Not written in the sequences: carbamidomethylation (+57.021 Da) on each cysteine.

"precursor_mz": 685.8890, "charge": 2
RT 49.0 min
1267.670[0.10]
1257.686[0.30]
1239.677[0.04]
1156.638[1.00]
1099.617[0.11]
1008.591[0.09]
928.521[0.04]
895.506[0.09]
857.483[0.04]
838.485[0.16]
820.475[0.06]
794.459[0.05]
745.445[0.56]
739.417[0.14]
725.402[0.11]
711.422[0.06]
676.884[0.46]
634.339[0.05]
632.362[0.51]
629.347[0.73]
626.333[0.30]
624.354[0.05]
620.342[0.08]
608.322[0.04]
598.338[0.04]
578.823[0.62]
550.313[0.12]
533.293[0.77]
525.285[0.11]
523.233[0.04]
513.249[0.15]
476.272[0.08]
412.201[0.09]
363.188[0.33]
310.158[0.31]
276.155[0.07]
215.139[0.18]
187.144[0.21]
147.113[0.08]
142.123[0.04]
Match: SGRPS[+27.9949]LRLLSEK
Confidence in the match: 35%
Other candidates: S[+27.9949]GRPSLRLLSEK (25%); [+27.9949]-SGRPSLRLLSEK (25%); another sequence or form (15%)
The site of the modification is ambiguous.
Measured neutral mass: 1369.763 Da
Assigned peaks for the leading candidate: 147.11 is y1; 276.16 is y2; 363.19 is y3; 476.27 is y4; 513.25 is b5; 608.32 is b6-H2O; 626.33 is b6; 676.88 is prec-H2O++; 745.45 is y6; 895.51 is b8; 1008.59 is b9

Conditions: Biological source: Homo sapiens. Experimental condition: strain: JVM2; material: nuclear protein extract; genotype: BioID2 only (control); treatment: doxycycline 0.1 ug/mL and biotin 50 uM; time: 24 h; extract: streptavidin pull-down of biotinylated proteins. Digestion: trypsin. Spectra from Orbitrap Fusion Lumos, fragmentation method HCD.